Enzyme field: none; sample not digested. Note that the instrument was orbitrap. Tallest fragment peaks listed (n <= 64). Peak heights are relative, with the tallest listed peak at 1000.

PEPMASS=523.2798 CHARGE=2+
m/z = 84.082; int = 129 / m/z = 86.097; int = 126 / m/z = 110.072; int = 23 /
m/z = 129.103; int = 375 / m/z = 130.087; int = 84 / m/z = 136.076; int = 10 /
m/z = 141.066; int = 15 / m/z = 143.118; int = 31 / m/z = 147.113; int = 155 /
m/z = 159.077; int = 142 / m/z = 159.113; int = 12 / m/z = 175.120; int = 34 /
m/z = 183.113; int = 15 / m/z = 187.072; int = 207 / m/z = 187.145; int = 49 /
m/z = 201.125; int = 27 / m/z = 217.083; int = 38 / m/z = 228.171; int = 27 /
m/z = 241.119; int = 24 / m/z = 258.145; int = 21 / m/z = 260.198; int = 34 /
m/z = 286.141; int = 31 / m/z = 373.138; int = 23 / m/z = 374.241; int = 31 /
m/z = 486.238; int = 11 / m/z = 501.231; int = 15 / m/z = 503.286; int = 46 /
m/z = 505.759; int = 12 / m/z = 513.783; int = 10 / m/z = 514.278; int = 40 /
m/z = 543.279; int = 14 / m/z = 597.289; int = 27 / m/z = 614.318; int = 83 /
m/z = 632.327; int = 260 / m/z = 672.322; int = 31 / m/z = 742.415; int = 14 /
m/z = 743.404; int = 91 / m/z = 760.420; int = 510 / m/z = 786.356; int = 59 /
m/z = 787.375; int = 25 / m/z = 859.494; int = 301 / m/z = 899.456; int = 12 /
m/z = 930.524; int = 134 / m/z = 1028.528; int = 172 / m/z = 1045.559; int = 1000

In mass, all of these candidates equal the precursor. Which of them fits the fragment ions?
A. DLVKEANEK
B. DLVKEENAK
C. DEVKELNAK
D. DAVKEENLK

D fits best. Match counts for b and y ions: 3 for A, 3 for B, 3 for C and 13 for D.

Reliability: high, 99%
Peak assignments: 84.082 [imm K-NH3], 86.097 [imm L/I], 129.103 [y1-H2O], 130.087 [y1-NH3], 147.113 [y1], 159.077 [a2], 187.072 [b2], 228.171 [int VK], 258.145 [a3], 260.198 [y2], 286.141 [b3], 373.138 [int EEN], 374.241 [y3], 501.231 [int KEEN], 503.286 [y4], 514.278 [precursor-H2O++], 543.279 [b5], 614.318 [y5-H2O], 632.327 [y5], 672.322 [b6], 742.415 [y6-H2O], 760.420 [y6], 859.494 [y7], 899.456 [b8], 930.524 [y8], 1045.559 [precursor]